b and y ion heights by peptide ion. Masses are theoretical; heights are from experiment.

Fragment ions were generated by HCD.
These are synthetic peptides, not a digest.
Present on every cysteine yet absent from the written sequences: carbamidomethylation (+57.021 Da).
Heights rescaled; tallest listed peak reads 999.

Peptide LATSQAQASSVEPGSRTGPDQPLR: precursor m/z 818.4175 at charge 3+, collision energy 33
[
175.12 <173> y1
185.13 <309> b2
286.18 <107> b3
385.26 <59> y3
501.27 <44> b5
513.31 <523> y4
572.30 <71> b6
640.84 <635> y12^2
705.36 <188> y13^2
754.89 <111> y14^2
798.41 <139> y15^2
841.93 <603> y16^2
877.45 <721> y17^2
941.47 <704> y18^2
976.99 <999> y19^2
1041.02 <131> y20^2
1084.54 <290> y21^2
1135.06 <133> y22^2
]

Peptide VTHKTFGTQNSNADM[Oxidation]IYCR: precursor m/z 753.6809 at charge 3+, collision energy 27
[
175.12 <210> y1
201.12 <138> b2
335.15 <479> y2
338.18 <207> b3
379.67 <113> y5^2
466.28 <189> b4
498.21 <999> y3
500.76 <249> b9^2
529.72 <107> y8^2
557.79 <238> b10^2
567.32 <137> b5
601.30 <198> b11^2
611.30 <371> y4
658.32 <224> b12^2
693.84 <261> b13^2
751.36 <151> b14^2
758.33 <623> y5
771.41 <157> b7
824.87 <255> b15^2
872.46 <148> b8
873.36 <938> y6
881.41 <170> b16^2
944.40 <761> y7
961.43 <219> y16^2
1000.52 <195> b9
1029.96 <142> y17^2
1058.44 <461> y8
1114.56 <107> b10
1145.47 <469> y9
1259.51 <336> y10
1387.57 <101> y11
]

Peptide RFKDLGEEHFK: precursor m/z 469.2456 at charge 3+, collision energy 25
[
147.11 <392> y1
216.12 <16> y3^2
216.64 <13> b3^2
274.15 <324> b4^2
280.64 <19> y4^2
294.18 <366> y2
304.18 <71> b2
330.70 <527> b5^2
345.17 <19> y5^2
359.21 <70> b6^2
373.68 <132> y6^2
423.73 <116> b7^2
430.22 <451> y7^2
431.24 <137> y3
432.27 <153> b3
487.73 <66> y8^2
488.25 <133> b8^2
547.30 <547> b4
556.78 <999> b9^2
560.28 <165> y4
625.31 <24> y10^2
630.31 <609> b10^2
660.38 <39> b5
689.33 <138> y5
717.40 <32> b6
746.35 <565> y6
846.45 <26> b7
859.43 <80> y7
975.49 <44> b8
1112.55 <11> b9
]

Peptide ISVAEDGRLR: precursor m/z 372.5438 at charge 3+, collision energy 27
[
175.12 <39> y1
201.12 <52> b2
251.17 <158> y4^2
288.20 <13> y2
308.68 <49> y5^2
373.20 <36> y6^2
408.72 <211> y7^2
458.25 <393> y8^2
501.33 <19> y4
501.77 <999> y9^2
616.35 <7> y5
745.40 <7> y6
816.43 <16> y7
828.42 <7> b8
]

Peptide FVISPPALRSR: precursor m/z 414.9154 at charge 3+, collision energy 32
[
175.12 <67> y1
247.14 <155> b2
262.15 <15> y2
266.17 <17> y4^2
301.69 <5> y5^2
350.22 <161> y6^2
360.23 <6> b3
398.74 <999> y7^2
418.25 <11> y3
442.26 <789> y8^2
498.80 <893> y9^2
531.34 <12> y4
548.34 <137> y10^2
602.37 <34> y5
699.43 <191> y6
796.48 <91> y7
883.51 <31> y8
]

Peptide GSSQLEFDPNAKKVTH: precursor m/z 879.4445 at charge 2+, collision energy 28
[
145.06 <28> b2
156.08 <425> y1
257.12 <394> y2
356.19 <101> y3
360.15 <145> b4
447.76 <40> y8^2
473.24 <192> b5
484.29 <163> y4
578.81 <26> y10^2
602.28 <147> b6
612.38 <81> y5
643.33 <67> y11^2
683.42 <37> y6
699.87 <138> y12^2
701.85 <26> b13^2
749.35 <72> b7
751.39 <47> b14^2
763.90 <68> y13^2
797.46 <35> y7
801.91 <122> b15^2
807.42 <110> y14^2
850.93 <18> y15^2
864.37 <256> b8
894.52 <999> y8
1009.54 <262> y9
1146.51 <23> b11
1156.61 <310> y10
1274.60 <27> b12
1285.65 <299> y11
1398.74 <115> y12
1402.70 <78> b13
1501.76 <165> b14
1602.81 <125> b15
]

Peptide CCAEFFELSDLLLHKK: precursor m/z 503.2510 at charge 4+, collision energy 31
[
147.11 <283> y1
275.21 <199> y2
321.07 <273> b2
376.26 <98> y6^2
392.11 <227> b3
412.27 <326> y3
477.29 <902> y8^2
497.29 <95> y12^3
521.15 <770> b4
525.35 <385> y4
533.83 <999> y9^2
598.36 <609> y10^2
638.43 <250> y5
668.22 <735> b5
671.89 <271> y11^2
751.52 <200> y6
866.55 <100> y7
953.58 <416> y8
1066.66 <61> y9
]

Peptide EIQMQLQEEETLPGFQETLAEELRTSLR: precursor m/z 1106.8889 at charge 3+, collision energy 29
[
175.12 <84> y1
371.19 <306> b3
502.23 <70> b4
537.80 <46> y9^2
630.29 <84> b5
743.38 <106> b6
923.99 <999> y16^2
980.53 <234> y17^2
1031.05 <250> y18^2
1095.57 <196> y19^2
1160.09 <235> y20^2
1224.62 <416> y21^2
1288.65 <472> y22^2
1345.19 <395> y23^2
1474.74 <169> y25^2
1538.77 <61> y26^2
]

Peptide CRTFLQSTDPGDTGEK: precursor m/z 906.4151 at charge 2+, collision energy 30
[
147.11 <58> y1
333.18 <61> y3
434.22 <201> y4
678.34 <24> b5
703.33 <802> y7
806.40 <61> b6
818.35 <23> y8
994.48 <26> b8
1006.43 <24> y10
1109.50 <999> b9
1378.61 <135> b12
]

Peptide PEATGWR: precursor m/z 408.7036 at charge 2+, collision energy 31
[
175.12 <245> y1
227.10 <352> b2
298.14 <114> b3
418.22 <76> y3
519.27 <241> y4
590.30 <999> y5
719.35 <932> y6
]